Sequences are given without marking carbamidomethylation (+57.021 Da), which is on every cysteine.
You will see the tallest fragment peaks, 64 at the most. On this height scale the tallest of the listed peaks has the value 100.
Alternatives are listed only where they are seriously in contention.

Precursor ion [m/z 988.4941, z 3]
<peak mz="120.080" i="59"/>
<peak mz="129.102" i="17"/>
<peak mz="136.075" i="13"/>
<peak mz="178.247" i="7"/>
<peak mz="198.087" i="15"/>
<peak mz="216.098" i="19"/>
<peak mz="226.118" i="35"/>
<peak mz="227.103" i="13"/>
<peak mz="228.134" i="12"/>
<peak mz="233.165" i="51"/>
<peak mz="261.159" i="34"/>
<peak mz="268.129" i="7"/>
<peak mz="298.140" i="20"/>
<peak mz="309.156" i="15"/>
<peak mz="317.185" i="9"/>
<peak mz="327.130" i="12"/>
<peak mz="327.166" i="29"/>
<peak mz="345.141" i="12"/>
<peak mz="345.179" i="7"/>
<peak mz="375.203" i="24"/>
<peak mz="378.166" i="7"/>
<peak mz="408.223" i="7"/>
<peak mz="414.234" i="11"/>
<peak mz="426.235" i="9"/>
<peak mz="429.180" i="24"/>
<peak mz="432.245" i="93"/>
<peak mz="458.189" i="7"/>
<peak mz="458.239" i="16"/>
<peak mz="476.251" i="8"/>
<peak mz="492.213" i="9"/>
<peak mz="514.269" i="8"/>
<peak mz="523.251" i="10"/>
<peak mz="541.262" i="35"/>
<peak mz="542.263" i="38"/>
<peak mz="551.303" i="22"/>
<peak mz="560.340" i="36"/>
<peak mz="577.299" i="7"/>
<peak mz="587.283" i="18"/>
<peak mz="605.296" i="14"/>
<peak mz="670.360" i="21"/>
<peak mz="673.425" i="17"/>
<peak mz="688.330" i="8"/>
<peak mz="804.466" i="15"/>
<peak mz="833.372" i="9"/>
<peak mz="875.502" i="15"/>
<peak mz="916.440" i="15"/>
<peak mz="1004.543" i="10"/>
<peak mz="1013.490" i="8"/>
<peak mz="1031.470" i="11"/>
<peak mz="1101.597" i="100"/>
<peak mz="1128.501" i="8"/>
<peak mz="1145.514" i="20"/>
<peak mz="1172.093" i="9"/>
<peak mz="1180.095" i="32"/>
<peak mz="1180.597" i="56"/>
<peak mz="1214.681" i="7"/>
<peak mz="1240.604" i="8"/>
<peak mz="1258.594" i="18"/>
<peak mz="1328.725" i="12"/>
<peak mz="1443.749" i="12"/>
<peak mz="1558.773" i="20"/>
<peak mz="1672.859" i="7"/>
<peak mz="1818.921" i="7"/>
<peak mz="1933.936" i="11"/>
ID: FLNTEPQTVDFLDDNLPEAMIKPSTK [99%]
Modifications: none
Molecular formula: C132H207N31O44S
Matched intensity: 85%
Residues whose order the peaks leave open: F1-L2, P6-D10, F11-L12, P23-K26
Peak assignments: 432.245 = y4, 560.340 = y5, 673.425 = y6, 804.466 = y7, 875.502 = y8, 1004.543 = y9, 1101.597 = y10, 551.303 = y10^2+, 1214.681 = y11, 1328.725 = y12, 1443.749 = y13, 1558.773 = y14, 1818.921 = y16, 1180.095 = y21^2+, 261.159 = b2, 375.203 = b3, 476.251 = b4, 605.296 = b5, 129.102 = y1-18, 317.185 = y3-18, 414.234 = y4-18, 458.239 = b4-18, 587.283 = b5-18, 1013.490 = b9-17, 233.165 = a2, 577.299 = a5, 198.087 = internal NT-18, 216.098 = internal NT, 226.118 = internal PQ, 227.103 = internal EP, 228.134 = internal LN, 298.140 = internal PEA, 309.156 = internal PQT-18, 327.130 = internal NTE-18, 327.166 = internal PQT, 345.141 = internal NTE, 426.235 = internal PQTV, 429.180 = internal PEAM, 458.189 = internal LDDN, 541.262 = internal PQTVD, 542.263 = internal PEAMI, 670.360 = internal PEAMIK, 688.330 = internal PQTVDF, 120.080 = F immonium, 1180.597 = y21^2+ 13C

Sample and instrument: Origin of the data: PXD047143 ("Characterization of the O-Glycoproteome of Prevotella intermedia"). The sample under study is from Prevotella intermedia ATCC 25611 = DSM 20706. The sample: strain: ATCC 25611. Protease used: trypsin. The instrument in this experiment was Orbitrap Fusion Lumos.